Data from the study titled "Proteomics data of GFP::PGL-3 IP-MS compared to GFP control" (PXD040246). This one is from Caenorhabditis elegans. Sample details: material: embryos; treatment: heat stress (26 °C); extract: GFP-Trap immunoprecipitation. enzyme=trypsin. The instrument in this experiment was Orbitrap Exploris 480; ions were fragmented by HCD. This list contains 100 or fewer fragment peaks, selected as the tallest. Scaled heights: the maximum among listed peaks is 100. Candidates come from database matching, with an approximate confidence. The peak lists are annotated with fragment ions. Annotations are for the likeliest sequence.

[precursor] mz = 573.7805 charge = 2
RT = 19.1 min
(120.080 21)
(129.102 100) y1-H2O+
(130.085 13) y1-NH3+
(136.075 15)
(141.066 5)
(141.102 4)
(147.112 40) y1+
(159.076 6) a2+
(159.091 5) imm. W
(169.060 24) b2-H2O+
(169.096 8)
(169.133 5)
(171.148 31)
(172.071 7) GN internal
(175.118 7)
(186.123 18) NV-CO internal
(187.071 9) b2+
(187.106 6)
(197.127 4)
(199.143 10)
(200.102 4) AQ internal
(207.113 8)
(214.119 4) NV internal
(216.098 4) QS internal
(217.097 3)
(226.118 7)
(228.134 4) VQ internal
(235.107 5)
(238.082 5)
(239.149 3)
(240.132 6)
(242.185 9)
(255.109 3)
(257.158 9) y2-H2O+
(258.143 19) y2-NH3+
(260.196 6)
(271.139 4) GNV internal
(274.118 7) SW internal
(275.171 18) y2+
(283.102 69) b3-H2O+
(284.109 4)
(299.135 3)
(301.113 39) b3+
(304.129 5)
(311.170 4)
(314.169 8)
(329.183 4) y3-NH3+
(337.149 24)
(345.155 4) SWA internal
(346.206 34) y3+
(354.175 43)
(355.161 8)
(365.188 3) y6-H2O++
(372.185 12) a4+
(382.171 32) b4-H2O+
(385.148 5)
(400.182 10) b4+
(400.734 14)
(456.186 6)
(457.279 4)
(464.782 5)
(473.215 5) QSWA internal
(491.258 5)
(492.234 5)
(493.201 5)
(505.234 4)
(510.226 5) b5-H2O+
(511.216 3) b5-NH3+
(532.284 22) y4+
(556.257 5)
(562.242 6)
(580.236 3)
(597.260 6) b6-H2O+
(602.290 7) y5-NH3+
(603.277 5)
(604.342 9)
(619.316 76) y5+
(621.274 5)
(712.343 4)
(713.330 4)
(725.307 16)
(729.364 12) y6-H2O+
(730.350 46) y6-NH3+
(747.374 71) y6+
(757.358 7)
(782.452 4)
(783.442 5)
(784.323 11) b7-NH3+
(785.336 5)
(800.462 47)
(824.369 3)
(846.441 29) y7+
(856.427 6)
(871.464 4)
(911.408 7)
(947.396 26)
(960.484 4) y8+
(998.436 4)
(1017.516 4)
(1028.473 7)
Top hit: EGNVQSWAQK
P(correct): 99%
Calculated mass: 1145.5465 Da
Precursor mass error: -0.1 ppm
Matched intensity: 61%
Bond coverage: 8 of 9
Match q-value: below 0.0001
Source protein: MMS19 nucleotide excision repair protein (mms-19, O76384)
Location: 122-131
Taxon: Caenorhabditis elegans
Neutral mass: 1145.546 Da